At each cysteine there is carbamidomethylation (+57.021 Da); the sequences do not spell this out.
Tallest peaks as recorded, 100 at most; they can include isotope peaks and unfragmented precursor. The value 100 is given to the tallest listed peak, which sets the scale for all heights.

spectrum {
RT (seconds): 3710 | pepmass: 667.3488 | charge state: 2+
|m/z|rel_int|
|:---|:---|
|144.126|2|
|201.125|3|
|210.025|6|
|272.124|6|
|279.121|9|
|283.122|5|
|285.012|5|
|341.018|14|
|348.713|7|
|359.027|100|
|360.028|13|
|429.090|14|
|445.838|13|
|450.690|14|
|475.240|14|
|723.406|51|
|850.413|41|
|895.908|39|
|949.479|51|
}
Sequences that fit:
- VGDIVIFDWNR (high)
Modifications: none
Elemental formula: C62H92N16O17
Calculated monoisotopic mass: 1332.6826 Da
Precursor mass error: +0.3 ppm
Bonds covered: 4 of 10
Protein: Conserved secreted protein (CMN_00466, A0AAI8ZGD3)
Residues: 233-243
Species: Clavibacter nebraskensis
Order taken from the database: V1-D3, I6-D8, W9-R11
What each peak is:
* 272.124 = b3
* 475.240 = y3
* 850.413 = y6
* 949.479 = y7

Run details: The sample derives from Clavibacter nebraskensis NCPPB 2581. Sample conditions: material: bacterial secretome; strain: DOAB232 (weakly aggressive); medium: tomato xylem sap (non-host). Enzyme used for proteolysis: trypsin. Instrument for these spectra: Q Exactive.